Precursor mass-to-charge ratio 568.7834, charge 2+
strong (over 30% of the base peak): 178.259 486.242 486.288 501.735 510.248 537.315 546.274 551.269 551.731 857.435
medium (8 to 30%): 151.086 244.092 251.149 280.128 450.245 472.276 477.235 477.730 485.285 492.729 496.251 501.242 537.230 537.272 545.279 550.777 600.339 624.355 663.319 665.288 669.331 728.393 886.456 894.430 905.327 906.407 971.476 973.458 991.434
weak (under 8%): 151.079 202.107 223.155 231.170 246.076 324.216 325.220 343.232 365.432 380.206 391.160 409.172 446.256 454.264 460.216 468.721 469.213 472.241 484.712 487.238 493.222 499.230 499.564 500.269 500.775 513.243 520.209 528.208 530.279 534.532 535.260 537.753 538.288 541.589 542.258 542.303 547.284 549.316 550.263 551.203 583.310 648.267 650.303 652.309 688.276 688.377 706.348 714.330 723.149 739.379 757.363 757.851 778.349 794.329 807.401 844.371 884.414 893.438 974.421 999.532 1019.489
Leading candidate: KTLEQQENF, probability 99%
Mods: none
Elemental formula: C49H77N13O18
Calculated monoisotopic mass: 1135.5510 Da
Intensity explained: 23%
Backbone bonds with an ion: 6 of 8
Measured neutral mass: 1135.552 Da
Residues the ladder does not order: K1-L3
Peak labels: 280.128 [y2], 409.172 [y3], 537.230 [y4], 665.288 [y5], 794.329 [y6], 343.232 [b3], 472.276 [b4], 600.339 [b5], 728.393 [b6], 857.435 [b7], 971.476 [b8], 486.242 [b8++], 391.160 [y3-H2O], 648.267 [y5-NH3], 991.434 [y8-NH3], 325.220 [b3-H2O], 454.264 [b4-H2O], 583.310 [b5-NH3], 477.235 [b8-H2O++], 477.730 [b8-NH3++], 472.241 [int(TLEQ)]
Apparently also in the isolation window: NESEEVRQF (2+), giving 244.092 [b2], 450.245 [y3], 549.316 [y4], 688.276 [b6], 807.401 [y6], 894.430 [y7]

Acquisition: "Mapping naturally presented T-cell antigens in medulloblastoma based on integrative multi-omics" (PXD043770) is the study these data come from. Sample species: Homo sapiens. No enzymatic digestion preceded the measurement of these peptides. Mass spectrometer Orbitrap Fusion Lumos, fragmentation CID.